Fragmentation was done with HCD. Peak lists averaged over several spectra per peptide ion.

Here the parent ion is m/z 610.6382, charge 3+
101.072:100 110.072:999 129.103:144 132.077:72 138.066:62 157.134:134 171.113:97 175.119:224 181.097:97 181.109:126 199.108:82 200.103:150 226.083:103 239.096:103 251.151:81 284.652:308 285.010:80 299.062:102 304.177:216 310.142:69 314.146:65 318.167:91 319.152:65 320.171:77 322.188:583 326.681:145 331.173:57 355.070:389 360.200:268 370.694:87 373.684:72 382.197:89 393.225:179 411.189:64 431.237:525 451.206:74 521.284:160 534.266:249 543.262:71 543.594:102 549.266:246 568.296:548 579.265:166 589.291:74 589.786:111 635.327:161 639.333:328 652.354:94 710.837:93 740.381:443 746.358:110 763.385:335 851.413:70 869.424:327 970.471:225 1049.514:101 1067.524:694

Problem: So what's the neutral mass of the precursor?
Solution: Neutral mass = 3 × (m/z − 1.00728) = 1828.893 Da.

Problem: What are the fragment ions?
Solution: y1 at 175.119 | y3 at 360.200 | y4 at 431.237 | y5 at 568.296 | y5²⁺ at 284.652 | y6 at 639.333 | y6²⁺ at 320.171 | y7 at 740.381 | y7²⁺ at 370.694 | y8 at 869.424 | y9 at 970.471 | y10 at 1067.524 | y10²⁺ at 534.266 | y15³⁺ at 549.266 | b3 at 322.188 | b4 at 393.225 | b5 at 521.284 | b6 at 635.327 | b6²⁺ at 318.167 | b7 at 763.385 | b7²⁺ at 382.197 | y8-H2O at 851.413 | y10-H2O at 1049.514 | y11-H2O²⁺ at 589.291 | y11-NH3²⁺ at 589.786 | y13-NH3²⁺ at 710.837 | b3-H2O at 304.177 | b7-NH3 at 746.358 | b7-NH3²⁺ at 373.684 | a2 at 157.134 | internal-PT-CO at 171.113 | internal-PT-H2O at 181.097 | internal-PT at 199.108 | internal-AQ at 200.103 | internal-LH at 251.151 | internal-AQN at 314.146 | internal-HAQN at 451.206 | immonium Q at 101.072 | immonium H at 110.072

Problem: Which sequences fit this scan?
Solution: ALHAQNQPTETAHAGQR
Conf.: very high
Lower-ranked matches: none found